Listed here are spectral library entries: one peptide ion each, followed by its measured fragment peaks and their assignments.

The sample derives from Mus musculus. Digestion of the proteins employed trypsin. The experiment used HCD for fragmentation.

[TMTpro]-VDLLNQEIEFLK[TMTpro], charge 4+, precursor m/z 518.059
120.081 : 39 (imm. F)
219.175 : 8
223.153 : 81
226.082 : 5
243.109 : 9 (internal NQ)
243.134 : 10 (internal EI)
251.700 : 6
253.122 : 5
258.108 : 5 (internal QE)
282.706 : 7 (y2(2+))
305.214 : 14 (whole tag)
321.209 : 14
323.226 : 9
349.241 : 8
372.152 : 9 (internal NQE)
392.283 : 13
419.305 : 6
446.330 : 5
448.346 : 8
450.318 : 6
451.321 : 100 (y1)
455.238 : 5
494.294 : 8
503.803 : 6
508.850 : 8
558.815 : 14
564.405 : 26 (y2)
580.363 : 6
632.395 : 49 (b3)
660.446 : 9
661.447 : 10
711.475 : 10 (y3)
745.478 : 29 (b4)
765.548 : 7
774.533 : 5
783.558 : 55
840.516 : 5 (y4)
859.523 : 12 (b5)
987.581 : 5 (b6)
1116.623 : 10 (b7)
Confidence in the match: 0.99

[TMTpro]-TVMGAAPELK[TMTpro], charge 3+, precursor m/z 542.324
141.102 : 3 (internal AP-CO)
169.097 : 3 (internal AP)
199.108 : 35 (internal PE-CO)
227.103 : 59 (internal PE)
233.180 : 3
298.140 : 3 (internal APE)
305.215 : 3 (whole tag)
318.690 : 5
340.187 : 8 (internal PEL)
347.200 : 18
382.719 : 8
386.749 : 7 (y4-H2O(2+))
388.288 : 2
395.253 : 3
395.754 : 78 (y4(2+))
406.263 : 10 (b1)
431.272 : 4 (y5(2+))
450.318 : 3
451.320 : 65 (y1)
477.336 : 2 (a2)
487.321 : 3 (b2-H2O)
505.331 : 23 (b2)
563.402 : 4
564.404 : 74 (y2)
636.372 : 14 (b3)
675.436 : 6 (y3-H2O)
692.391 : 3
693.393 : 71 (b4)
693.447 : 33 (y3)
736.436 : 13 (a5)
754.480 : 2
763.428 : 5
764.430 : 91 (b5)
789.498 : 3
790.500 : 78 (y4)
807.473 : 10 (a6)
834.465 : 4
835.467 : 100 (b6)
861.537 : 2 (y5)
1061.563 : 6 (b8)
Confidence in the match: 0.99

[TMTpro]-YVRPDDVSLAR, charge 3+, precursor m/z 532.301
136.076 : 4 (imm. Y)
158.092 : 8 (y1-NH3)
175.119 : 28 (y1)
183.149 : 5
211.144 : 3
217.082 : 4
229.130 : 5 (y2-NH3)
328.114 : 3 (internal PDD)
362.228 : 12 (b3(2+))
363.203 : 3
436.727 : 4 (y8(2+))
446.272 : 6 (y4)
451.320 : 8
468.267 : 21 (b5(2+))
525.781 : 21 (b6(2+))
538.352 : 4
545.341 : 26 (y5)
567.347 : 5 (b2)
590.348 : 10
605.395 : 3
606.398 : 3
609.826 : 3 (b8-H2O(2+))
618.831 : 10 (b8(2+))
660.368 : 22 (y6)
675.373 : 15 (b9(2+))
701.419 : 3
703.432 : 6
704.390 : 16
706.421 : 8 (b3-NH3)
708.867 : 5
709.368 : 8
710.892 : 18 (b10(2+))
717.380 : 45
717.880 : 100
731.879 : 5
732.379 : 11
775.393 : 8 (y7)
829.475 : 5
872.448 : 24 (y8)
890.419 : 5
Confidence in the match: 0.99

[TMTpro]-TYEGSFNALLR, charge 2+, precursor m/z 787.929
120.081 : 6 (imm. F)
157.081 : 3
157.192 : 4
158.092 : 3 (y1-NH3)
175.119 : 17 (y1)
233.180 : 4
271.177 : 4 (y2-NH3)
305.214 : 3 (whole tag)
406.262 : 8 (b1)
569.326 : 3 (b2)
587.789 : 8
619.353 : 7
698.369 : 7 (b3)
755.389 : 3 (b4)
765.917 : 3
778.923 : 9 (precursor-H2O(2+))
824.411 : 3 (b5-H2O)
842.423 : 6 (b5)
877.489 : 16 (y8)
917.481 : 3
989.490 : 4 (b6)
1006.530 : 6 (y9)
1103.533 : 4 (b7)
1169.595 : 12 (y10)
1174.570 : 9 (b8)
1246.641 : 4
1270.644 : 6
1287.655 : 5 (b9)
1342.679 : 5
1345.688 : 3
1395.702 : 3
1396.694 : 10
1400.734 : 4 (b10)
1412.718 : 4
1413.717 : 66
1414.717 : 100
1417.726 : 19
1419.735 : 15
1442.717 : 4
1443.716 : 7
Confidence in the match: 0.99

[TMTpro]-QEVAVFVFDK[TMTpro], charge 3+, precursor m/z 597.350
120.081 : 100 (imm. F)
159.092 : 5
219.149 : 17 (internal VF-CO)
230.170 : 3
247.144 : 8 (internal VF)
305.214 : 4 (whole tag)
331.196 : 12
366.715 : 24
388.288 : 4
416.249 : 13
433.274 : 4 (b1)
434.257 : 4
450.318 : 3
451.320 : 61 (y1)
538.353 : 7
547.342 : 11
550.389 : 6
562.317 : 16 (b2)
566.348 : 44 (y2)
569.331 : 6
637.421 : 8
660.426 : 11
661.385 : 20 (b3)
707.355 : 4
712.414 : 3
713.416 : 72 (y3)
729.448 : 5
731.420 : 5
732.422 : 78 (b4)
795.425 : 5
803.494 : 3 (a5)
812.485 : 17 (y4)
820.438 : 6
830.488 : 4
831.490 : 72 (b5)
949.499 : 4
959.553 : 9 (y5)
978.559 : 30 (b6)
1039.547 : 4
1077.628 : 5 (b7)
Confidence in the match: 0.99

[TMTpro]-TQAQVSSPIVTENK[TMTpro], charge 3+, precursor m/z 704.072
183.149 : 51 (internal PI-CO)
200.103 : 9 (internal QA)
211.144 : 34 (internal PI)
231.098 : 7 (internal TE)
298.177 : 6 (internal SPI)
303.183 : 22
305.214 : 9 (whole tag)
310.213 : 14 (internal PIV)
311.696 : 10
367.213 : 28
388.289 : 10
393.250 : 8
406.263 : 8 (b1)
416.747 : 35
451.258 : 12
451.321 : 30 (y1)
485.769 : 13
494.774 : 9
534.323 : 34 (b2)
543.300 : 8
552.834 : 14 (y7(2+))
565.364 : 74 (y2)
605.359 : 34 (b3)
676.397 : 12 (y3-H2O)
694.407 : 44 (y3)
733.418 : 93 (b4)
778.428 : 9 (y4-NH3)
795.454 : 100 (y4)
832.486 : 53 (b5)
894.523 : 46 (y5)
901.508 : 11 (b6-H2O)
919.519 : 37 (b6)
970.530 : 8
978.556 : 8 (a7)
988.540 : 59 (b7-H2O)
1006.550 : 65 (b7)
1007.538 : 11
1104.661 : 31 (y7)
1216.688 : 16 (b9)
1278.727 : 6 (y9)
Confidence in the match: 0.99